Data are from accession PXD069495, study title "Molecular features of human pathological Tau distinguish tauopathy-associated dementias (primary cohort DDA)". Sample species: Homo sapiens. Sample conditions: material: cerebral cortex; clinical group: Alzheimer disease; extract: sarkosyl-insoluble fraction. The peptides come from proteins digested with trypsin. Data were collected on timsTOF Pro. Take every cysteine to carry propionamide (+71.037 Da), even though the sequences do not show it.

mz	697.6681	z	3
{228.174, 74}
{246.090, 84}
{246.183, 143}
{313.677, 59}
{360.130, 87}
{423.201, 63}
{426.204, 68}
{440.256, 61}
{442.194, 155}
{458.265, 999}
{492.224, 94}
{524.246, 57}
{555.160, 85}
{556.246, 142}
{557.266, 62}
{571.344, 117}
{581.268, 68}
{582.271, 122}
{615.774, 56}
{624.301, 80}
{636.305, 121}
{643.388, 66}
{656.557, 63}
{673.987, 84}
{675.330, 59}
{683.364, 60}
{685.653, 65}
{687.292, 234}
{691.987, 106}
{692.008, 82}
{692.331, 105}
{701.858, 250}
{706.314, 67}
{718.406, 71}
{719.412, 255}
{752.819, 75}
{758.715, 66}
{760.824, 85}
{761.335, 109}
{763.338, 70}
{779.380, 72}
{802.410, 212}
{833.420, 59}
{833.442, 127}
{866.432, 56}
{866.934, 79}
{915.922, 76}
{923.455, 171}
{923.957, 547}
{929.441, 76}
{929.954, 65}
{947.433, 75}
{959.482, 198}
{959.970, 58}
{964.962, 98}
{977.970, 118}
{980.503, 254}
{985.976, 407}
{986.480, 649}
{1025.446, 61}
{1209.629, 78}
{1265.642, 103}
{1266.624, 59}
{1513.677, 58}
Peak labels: y2 = 246.183; y4 = 458.265; y5 = 571.344; y6 = 718.406; y7 = 833.442; y8 = 980.503; y11 = 1265.642; y12++ = 701.858; y15++ = 866.432; y16++ = 923.455; b2 = 246.090; b3 = 360.130; b8++ = 442.194; b10++ = 556.246; b12++ = 687.292; b13++ = 760.824; y4-H2O = 440.256; p-NH3+++ = 691.987; int(HGVE) = 423.201; y15++ 13C = 866.934
ID: CANETVHGVEFDFIPDVK 0.99
Modified residues: only the fixed ones
Chemical formula: C93H139N23O30S
Monoisotopic mass: 2089.9779 Da
Intensity explained: 40%
Cleavages seen: 11 of 17